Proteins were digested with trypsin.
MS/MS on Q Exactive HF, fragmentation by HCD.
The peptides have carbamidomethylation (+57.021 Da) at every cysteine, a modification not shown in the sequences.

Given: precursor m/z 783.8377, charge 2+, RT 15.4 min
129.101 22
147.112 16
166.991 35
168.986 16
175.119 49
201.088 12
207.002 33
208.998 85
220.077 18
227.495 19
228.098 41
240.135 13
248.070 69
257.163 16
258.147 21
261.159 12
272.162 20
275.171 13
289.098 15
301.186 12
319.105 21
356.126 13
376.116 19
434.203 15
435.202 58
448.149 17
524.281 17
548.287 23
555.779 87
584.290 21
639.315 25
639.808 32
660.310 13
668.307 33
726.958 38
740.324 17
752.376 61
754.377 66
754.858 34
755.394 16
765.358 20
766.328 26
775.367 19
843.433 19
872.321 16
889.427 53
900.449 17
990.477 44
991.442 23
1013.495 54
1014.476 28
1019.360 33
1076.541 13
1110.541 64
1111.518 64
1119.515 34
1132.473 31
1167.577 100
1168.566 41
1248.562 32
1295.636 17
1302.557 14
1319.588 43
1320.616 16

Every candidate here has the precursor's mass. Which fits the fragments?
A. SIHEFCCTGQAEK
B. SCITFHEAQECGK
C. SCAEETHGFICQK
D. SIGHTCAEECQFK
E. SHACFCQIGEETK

C; SCAEETHGFICQK. The counts of b and y ions that match are 2 for A, 5 for B, 17 for C, 3 for D and 3 for E.

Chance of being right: 0.99
Assignments: [(129.10, "y1-H2O"), (147.11, "y1"), (220.08, "a2"), (248.07, "b2"), (257.16, "y2-H2O"), (258.15, "y2-NH3"), (275.17, "y2"), (319.11, "b3"), (435.20, "y3"), (448.15, "b4"), (548.29, "y4"), (660.31, "y11++"), (740.32, "y12++"), (752.38, "y6"), (872.32, "b8"), (889.43, "y7"), (990.48, "y8"), (1119.52, "y9"), (1132.47, "b10"), (1248.56, "y10"), (1302.56, "y11-NH3"), (1319.59, "y11")]